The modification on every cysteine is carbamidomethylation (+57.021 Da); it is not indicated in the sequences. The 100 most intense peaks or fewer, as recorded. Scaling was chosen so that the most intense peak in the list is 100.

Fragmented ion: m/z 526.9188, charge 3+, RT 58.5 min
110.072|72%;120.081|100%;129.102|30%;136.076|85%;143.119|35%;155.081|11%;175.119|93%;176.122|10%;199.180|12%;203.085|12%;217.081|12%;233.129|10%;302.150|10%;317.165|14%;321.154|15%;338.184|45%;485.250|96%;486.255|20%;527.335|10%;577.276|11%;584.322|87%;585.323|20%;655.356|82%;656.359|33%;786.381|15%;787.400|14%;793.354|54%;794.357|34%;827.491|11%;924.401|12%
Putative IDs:
1) KGMPYSEMAVFYR 99%
Modified residues: none; Explained intensity: 80%; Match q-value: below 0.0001; Neutral mass: 1577.735 Da
Peaks accounted for: 175.119: y1 | 338.184: y2 | 485.250: y3 | 584.322: y4 | 655.356: y5 | 786.381: y6 | 317.165: b3 | 577.276: b5 | 793.354: b7 | 924.401: b8 | 321.154: y2-NH3 | 203.085: MA internal | 217.081: SE internal | 120.081: imm F | 136.076: imm Y | 176.122: y1 iso1 | 486.255: y3 iso1 | 585.323: y4 iso1 | 656.359: y5 iso1 | 794.357: b7 iso1

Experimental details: Species of origin: Microbacterium sp. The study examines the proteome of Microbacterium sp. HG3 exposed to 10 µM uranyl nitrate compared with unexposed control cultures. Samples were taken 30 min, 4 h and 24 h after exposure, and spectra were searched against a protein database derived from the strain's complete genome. Conditions of this sample: strain: HG3. For digestion, trypsin was used. Tandem mass spectra were obtained on Q Exactive HF.